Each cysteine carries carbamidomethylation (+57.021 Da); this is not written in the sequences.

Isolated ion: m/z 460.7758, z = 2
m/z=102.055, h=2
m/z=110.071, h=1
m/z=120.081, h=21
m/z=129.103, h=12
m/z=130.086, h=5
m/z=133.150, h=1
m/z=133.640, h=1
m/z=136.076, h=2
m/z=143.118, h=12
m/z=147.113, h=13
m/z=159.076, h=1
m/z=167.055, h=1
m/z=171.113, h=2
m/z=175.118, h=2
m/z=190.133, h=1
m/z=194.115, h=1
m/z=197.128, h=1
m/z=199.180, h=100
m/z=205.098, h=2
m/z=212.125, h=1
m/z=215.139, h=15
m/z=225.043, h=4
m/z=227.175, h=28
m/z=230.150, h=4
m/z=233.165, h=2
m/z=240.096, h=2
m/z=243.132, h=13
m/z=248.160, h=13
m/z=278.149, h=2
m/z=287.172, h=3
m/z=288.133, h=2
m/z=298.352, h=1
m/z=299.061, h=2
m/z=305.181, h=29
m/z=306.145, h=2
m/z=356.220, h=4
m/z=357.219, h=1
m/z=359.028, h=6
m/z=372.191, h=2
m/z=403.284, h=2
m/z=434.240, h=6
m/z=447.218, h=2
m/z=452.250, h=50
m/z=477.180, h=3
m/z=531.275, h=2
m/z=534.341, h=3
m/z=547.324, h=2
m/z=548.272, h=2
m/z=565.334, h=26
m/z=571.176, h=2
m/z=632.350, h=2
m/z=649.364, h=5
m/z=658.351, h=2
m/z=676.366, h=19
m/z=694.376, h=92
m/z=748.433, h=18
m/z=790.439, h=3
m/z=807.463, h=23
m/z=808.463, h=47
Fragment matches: 199.180: a2, 694.376: y6, 452.250: y4, 305.181: y3, 227.175: b2, 565.334: y5, 807.463: y7, 120.081: Imm-F, 676.366: y6-H2O, 215.139: LE-CO internal, 147.113: y1, 248.160: y2, 243.132: LE internal, 129.103: y1-H2O, 434.240: y4-H2O, 130.086: y1-NH3, 230.150: y2-H2O, 356.220: b3, 287.172: y3-H2O, 790.439: y7-NH3, 306.145: FGT internal, 288.133: FGT-H2O internal, 205.098: FG internal, 547.324: y5-H2O, 102.055: Imm-E, 159.076: GT internal
Peptide call: LLEIFGTK (99%)
Calculated monoisotopic mass: 919.5379 Da | Matched intensity: 78% | Backbone bonds with an ion: 7 of 7 | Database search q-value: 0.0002 | Neutral mass: 919.537 Da

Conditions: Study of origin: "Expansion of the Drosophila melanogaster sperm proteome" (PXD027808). The biological source of the sample is Drosophila melanogaster. Proteomic analysis of sperm isolated from seminal vesicles of Drosophila melanogaster males to expand the sperm proteome. Sperm came from 7-day-old virgin and mated males, about 300 males pooled per replicate, with two biological replicates per condition planned. Sperm in LDS buffer with reducing agent, 1D SDS-PAGE, in-gel trypsin digestion; nano C18 EASY-spray column, 120 min acetonitrile gradient; Q Exactive, data-dependent Top 20 MS/MS. Conditions of this sample: strain: w1118; material: sperm from seminal vesicles; time: 7 days old; medium: cornmeal medium. Cleavage enzyme: trypsin. Spectra from Q Exactive.